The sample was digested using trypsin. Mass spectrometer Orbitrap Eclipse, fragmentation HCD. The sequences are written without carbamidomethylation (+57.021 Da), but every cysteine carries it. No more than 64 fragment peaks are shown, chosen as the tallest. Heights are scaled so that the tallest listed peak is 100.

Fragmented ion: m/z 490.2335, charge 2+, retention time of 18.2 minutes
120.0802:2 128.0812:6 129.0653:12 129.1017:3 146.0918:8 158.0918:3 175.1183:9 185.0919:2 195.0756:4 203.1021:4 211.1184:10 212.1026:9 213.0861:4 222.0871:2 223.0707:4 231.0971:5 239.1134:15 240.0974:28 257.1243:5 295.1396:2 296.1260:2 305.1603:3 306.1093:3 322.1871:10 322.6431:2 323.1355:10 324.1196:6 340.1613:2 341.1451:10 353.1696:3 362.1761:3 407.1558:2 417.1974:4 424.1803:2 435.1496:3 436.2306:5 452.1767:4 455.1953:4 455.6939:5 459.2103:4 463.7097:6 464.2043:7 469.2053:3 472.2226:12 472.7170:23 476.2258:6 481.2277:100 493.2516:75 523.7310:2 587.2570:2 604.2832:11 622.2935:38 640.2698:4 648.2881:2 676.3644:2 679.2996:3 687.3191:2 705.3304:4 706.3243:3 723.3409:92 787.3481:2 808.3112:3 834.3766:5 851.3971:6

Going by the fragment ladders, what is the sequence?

For the precursor at m/z 490.2335 in charge state 2+, the neutral mass is 978.452 Da.

Reading from the C-terminal end, the y series starts at water plus a proton (19.018):
y1 175.1183: +156.1005 = R
y2 322.1871: +147.0688 = F
y3 436.2306: +114.0435 = N
y4 493.2516: +57.0210 = G
y5 622.2935: +129.0419 = E
y6 723.3409: +101.0474 = T
y7 851.3971: +128.0562 = Q
MH+ - last y ion: 128.06 = Q

The matching sequence is QQTEGNFR, which has a calculated mass of 978.452 Da.

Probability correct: 0.99
Labelled peaks: 120.0802: imm F; 158.0918: y1-NH3; 175.1183: y1; 203.1021: int(TE-CO); 213.0861: int(TE-H2O); 231.0971: int(TE); 239.1134: b2-H2O; 240.0974: b2-NH3; 257.1243: b2; 305.1603: y2-NH3; 322.1871: y2; 340.1613: b3-H2O; 341.1451: b3-NH3; 353.1696: y6-H2O++; 362.1761: y6++; 417.1974: y7-H2O++; 436.2306: y3; 469.2053: b4-H2O; 476.2258: y4-NH3; 481.2277: precursor-H2O++; 493.2516: y4; 604.2832: y5-H2O; 622.2935: y5; 640.2698: b6-H2O; 705.3304: y6-H2O; 723.3409: y6; 834.3766: y7-NH3; 851.3971: y7